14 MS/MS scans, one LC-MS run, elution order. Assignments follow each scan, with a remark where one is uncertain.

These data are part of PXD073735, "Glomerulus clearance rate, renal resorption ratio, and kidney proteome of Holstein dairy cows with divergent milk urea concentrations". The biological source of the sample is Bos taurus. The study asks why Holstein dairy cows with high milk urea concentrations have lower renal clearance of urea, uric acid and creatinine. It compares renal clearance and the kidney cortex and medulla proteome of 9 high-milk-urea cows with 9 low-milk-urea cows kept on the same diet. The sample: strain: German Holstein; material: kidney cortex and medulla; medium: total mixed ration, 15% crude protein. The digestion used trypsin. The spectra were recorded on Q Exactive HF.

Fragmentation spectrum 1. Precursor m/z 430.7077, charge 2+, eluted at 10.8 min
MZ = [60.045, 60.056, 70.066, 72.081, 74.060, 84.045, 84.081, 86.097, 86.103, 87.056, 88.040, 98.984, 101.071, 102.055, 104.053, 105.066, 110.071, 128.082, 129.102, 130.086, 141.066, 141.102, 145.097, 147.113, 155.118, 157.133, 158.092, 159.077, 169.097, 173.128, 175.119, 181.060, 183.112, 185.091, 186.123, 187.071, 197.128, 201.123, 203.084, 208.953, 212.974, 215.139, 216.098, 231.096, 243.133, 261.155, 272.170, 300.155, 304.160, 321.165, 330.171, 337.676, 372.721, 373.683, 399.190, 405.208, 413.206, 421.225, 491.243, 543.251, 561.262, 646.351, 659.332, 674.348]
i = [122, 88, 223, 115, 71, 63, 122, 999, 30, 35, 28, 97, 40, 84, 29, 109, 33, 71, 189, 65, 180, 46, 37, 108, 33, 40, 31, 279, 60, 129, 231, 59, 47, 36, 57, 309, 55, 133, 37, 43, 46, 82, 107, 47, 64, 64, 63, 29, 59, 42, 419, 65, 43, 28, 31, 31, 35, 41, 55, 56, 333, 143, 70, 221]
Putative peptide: GEIEQER
Est. probability: 40%
Ions assigned: 84.045 imm. E-H2O, 86.097 imm. L/I, 101.071 imm. Q, 102.055 imm. E, 158.092 y1-NH3, 159.077 a2, 175.119 y1, 187.071 b2, 300.155 b3, 304.160 y2, 337.676 y5++, 543.251 y4-H2O, 561.262 y4, 674.348 y5

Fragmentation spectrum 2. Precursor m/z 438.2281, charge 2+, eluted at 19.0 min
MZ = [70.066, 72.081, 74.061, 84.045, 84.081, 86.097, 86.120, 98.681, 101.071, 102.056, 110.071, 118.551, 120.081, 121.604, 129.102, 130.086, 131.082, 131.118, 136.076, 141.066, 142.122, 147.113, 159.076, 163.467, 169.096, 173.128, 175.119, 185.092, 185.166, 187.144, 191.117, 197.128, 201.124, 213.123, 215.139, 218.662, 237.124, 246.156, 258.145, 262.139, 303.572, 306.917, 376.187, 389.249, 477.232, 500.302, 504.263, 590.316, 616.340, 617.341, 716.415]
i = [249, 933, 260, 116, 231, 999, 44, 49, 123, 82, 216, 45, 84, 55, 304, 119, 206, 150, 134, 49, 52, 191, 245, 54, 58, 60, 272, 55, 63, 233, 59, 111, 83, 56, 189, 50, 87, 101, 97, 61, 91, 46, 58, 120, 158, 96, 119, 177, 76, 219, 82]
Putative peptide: no confident match

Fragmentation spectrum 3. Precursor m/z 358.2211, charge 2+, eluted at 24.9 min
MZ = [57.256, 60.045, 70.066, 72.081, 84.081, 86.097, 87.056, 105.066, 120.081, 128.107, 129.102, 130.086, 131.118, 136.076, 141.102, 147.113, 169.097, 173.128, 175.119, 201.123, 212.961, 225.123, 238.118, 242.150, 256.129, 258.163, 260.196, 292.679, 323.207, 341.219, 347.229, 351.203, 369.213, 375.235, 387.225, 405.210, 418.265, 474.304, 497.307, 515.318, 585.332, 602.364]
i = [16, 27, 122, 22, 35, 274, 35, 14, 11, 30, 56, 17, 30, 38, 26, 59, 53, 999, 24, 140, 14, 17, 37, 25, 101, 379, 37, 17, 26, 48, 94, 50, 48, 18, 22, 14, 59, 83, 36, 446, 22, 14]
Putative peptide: SIPASLK
Est. probability: 75%
Ions assigned: 60.045 a1, 70.066 imm. P, 84.081 imm. K-NH3, 86.097 imm. L/I, 129.102 y1-H2O, 130.086 y1-NH3, 141.102 int(PA-CO), 147.113 y1, 169.097 int(PA), 173.128 a2, 201.123 b2, 238.118 int(PAS-H2O), 256.129 int(PAS), 258.163 y5++, 260.196 y2, 341.219 a4, 347.229 y3, 351.203 b4-H2O, 369.213 b4, 418.265 y4, 497.307 y5-H2O, 515.318 y5

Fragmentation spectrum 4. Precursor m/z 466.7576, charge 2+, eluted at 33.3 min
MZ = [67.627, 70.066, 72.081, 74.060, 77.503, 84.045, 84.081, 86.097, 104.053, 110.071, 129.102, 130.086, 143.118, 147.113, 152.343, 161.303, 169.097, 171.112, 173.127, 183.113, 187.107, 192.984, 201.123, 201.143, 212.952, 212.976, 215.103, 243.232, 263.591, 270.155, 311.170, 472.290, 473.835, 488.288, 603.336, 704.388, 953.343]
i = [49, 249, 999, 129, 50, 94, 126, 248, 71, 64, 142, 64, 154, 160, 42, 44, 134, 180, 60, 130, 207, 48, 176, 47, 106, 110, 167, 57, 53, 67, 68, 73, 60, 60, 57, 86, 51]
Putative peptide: no peptide assigned

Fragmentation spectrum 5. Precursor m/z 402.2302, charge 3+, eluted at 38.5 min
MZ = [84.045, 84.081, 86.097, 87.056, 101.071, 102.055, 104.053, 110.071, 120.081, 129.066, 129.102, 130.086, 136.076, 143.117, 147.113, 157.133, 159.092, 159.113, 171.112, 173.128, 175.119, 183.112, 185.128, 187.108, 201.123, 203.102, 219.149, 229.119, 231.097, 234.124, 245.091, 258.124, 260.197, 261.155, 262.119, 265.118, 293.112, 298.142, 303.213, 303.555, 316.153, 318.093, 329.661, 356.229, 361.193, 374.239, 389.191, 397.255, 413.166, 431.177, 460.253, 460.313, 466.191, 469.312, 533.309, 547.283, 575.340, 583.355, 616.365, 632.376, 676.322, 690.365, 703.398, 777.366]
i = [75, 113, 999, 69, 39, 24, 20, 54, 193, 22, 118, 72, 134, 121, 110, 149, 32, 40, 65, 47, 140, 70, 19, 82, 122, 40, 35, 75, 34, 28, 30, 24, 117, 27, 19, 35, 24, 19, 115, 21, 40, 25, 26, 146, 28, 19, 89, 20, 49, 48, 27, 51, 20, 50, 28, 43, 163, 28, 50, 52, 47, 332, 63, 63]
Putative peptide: not identified

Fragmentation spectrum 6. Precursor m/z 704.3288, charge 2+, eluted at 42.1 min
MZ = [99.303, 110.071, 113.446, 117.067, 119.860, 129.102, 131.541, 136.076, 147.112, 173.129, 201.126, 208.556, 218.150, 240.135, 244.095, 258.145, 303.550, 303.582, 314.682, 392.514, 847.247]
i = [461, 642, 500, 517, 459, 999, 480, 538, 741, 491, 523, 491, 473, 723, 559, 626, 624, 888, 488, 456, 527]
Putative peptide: no confident match

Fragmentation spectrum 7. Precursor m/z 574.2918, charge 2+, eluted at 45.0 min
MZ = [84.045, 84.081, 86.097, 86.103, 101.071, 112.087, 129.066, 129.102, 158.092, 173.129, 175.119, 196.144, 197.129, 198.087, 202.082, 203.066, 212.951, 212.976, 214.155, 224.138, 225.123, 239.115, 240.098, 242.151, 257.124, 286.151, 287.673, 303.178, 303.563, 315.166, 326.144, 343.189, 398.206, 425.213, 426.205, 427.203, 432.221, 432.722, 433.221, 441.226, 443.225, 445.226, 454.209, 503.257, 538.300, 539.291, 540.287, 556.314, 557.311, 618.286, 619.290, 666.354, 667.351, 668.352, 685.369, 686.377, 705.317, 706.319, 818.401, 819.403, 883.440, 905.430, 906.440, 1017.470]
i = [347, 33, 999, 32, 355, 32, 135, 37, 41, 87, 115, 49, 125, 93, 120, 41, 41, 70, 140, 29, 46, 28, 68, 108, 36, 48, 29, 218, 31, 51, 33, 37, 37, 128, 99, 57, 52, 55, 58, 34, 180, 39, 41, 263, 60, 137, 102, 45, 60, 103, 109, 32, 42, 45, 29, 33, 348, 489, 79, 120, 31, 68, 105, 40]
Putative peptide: unassigned
Seems to contain ions of: QISNLQQSISDAEQR [z=3] - 175.119 y1, 242.151 b2, 303.178 y2, 432.221 y3, 443.225 b4, 503.257 y4, 618.286 y5, 705.317 y6, 818.401 y7, 905.430 y8

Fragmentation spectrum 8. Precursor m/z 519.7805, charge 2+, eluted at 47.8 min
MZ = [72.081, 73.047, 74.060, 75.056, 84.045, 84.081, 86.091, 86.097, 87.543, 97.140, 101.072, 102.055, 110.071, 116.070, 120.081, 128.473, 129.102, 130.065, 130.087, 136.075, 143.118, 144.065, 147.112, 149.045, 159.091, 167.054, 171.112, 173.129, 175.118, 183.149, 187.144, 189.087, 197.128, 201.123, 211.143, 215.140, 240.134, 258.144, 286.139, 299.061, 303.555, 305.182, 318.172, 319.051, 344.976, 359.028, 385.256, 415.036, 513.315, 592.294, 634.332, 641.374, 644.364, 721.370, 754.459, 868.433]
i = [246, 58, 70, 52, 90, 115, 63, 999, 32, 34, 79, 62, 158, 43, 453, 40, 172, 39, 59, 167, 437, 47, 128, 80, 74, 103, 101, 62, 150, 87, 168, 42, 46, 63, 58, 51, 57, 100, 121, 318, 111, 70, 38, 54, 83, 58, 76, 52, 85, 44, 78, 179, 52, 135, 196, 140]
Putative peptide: GIFSSEIGTK
Est. probability: 65%
Ions assigned: 74.060 imm. T, 84.045 imm. E-H2O, 84.081 imm. K-NH3, 86.097 imm. L/I, 102.055 imm. E, 120.081 imm. F, 129.102 y1-H2O, 130.087 y1-NH3, 143.118 a2, 147.112 y1, 171.112 b2, 305.182 y3, 634.332 y6, 721.370 y7, 868.433 y8

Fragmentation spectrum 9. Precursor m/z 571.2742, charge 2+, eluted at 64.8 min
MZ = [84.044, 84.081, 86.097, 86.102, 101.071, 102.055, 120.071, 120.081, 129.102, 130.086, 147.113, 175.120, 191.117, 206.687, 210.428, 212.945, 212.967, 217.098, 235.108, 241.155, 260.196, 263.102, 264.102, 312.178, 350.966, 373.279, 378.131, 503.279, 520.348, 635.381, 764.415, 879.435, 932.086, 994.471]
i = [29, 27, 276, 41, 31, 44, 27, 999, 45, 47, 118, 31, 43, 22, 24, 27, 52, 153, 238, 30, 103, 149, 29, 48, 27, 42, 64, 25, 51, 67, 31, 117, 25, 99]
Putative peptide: FDDIDIEFK
Est. probability: 70%
Ions assigned: 84.044 imm. E-H2O, 84.081 imm. K-NH3, 86.097 imm. L/I, 102.055 imm. E, 120.081 imm. F, 129.102 y1-H2O, 130.086 y1-NH3, 147.113 y1, 235.108 a2, 263.102 b2, 378.131 b3, 764.415 y6, 879.435 y7, 994.471 y8

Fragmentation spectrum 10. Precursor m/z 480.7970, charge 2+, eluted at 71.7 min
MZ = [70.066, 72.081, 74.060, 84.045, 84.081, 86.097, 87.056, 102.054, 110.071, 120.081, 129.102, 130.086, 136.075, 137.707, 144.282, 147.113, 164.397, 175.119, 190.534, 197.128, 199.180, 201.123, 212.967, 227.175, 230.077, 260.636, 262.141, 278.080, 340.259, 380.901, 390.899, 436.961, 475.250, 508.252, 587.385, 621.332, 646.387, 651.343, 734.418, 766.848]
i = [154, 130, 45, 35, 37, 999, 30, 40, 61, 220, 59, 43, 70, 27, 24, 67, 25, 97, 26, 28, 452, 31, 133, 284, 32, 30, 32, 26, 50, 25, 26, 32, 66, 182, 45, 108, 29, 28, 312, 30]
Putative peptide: LILLGFER
Est. probability: 60%
Ions assigned: 84.045 imm. E-H2O, 86.097 imm. L/I, 102.054 imm. E, 120.081 imm. F, 175.119 y1, 199.180 a2, 227.175 b2, 340.259 b3, 508.252 y4, 621.332 y5, 734.418 y6

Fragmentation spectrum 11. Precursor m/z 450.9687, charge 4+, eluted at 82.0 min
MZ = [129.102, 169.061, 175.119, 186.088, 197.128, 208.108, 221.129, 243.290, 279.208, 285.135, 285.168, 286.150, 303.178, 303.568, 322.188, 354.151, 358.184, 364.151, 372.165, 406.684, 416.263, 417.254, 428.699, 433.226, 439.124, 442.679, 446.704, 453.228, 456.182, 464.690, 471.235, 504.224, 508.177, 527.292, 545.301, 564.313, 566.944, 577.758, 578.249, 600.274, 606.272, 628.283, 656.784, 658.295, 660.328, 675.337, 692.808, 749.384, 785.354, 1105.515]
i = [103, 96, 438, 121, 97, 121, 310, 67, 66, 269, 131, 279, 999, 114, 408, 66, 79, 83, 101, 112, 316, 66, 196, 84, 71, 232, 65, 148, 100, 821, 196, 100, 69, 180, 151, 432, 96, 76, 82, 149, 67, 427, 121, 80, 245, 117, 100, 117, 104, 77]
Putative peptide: no peptide assigned
Seems to contain ions of: HFSVEGQLEFR [z=3] - 175.119 y1, 285.135 b2, 322.188 y2, 372.165 b3, 471.235 b4, 564.313 y4, 600.274 b5, 785.354 b7

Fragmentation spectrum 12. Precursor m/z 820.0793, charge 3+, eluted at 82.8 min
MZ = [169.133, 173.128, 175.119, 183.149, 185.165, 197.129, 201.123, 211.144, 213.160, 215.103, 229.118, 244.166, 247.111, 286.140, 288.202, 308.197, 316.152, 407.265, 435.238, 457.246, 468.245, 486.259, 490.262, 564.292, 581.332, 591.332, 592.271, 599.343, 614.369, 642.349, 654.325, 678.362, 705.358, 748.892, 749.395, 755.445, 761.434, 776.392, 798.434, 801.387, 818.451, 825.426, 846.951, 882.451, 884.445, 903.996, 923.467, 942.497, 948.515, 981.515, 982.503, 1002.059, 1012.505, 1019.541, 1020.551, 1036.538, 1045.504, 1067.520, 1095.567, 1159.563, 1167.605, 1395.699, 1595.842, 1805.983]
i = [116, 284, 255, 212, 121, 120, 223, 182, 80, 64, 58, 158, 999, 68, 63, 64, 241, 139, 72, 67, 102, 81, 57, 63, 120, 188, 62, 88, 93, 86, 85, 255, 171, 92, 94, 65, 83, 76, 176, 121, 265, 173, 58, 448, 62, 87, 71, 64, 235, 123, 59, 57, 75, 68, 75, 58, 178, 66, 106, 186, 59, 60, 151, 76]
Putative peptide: unassigned

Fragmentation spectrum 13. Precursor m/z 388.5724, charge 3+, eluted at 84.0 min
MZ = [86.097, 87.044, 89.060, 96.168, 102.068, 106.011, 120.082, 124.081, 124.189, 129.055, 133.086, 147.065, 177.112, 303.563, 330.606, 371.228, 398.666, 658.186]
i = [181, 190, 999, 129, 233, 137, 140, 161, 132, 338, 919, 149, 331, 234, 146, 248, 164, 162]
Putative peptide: unidentified

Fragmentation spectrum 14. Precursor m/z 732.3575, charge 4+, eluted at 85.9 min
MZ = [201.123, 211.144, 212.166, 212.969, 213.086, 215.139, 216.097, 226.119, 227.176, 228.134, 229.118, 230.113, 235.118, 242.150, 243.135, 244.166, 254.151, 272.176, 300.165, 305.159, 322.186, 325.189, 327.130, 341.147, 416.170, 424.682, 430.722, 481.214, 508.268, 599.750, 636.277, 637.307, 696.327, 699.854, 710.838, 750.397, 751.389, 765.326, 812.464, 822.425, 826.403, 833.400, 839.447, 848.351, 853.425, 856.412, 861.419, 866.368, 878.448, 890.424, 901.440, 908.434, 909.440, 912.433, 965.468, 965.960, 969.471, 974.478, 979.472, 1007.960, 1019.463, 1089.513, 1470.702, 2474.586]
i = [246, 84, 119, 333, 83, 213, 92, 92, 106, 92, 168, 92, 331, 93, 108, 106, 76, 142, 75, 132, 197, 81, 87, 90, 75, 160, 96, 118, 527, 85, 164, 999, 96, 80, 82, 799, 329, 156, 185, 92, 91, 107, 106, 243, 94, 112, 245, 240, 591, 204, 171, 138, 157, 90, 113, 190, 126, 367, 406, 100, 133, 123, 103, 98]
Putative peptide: unidentified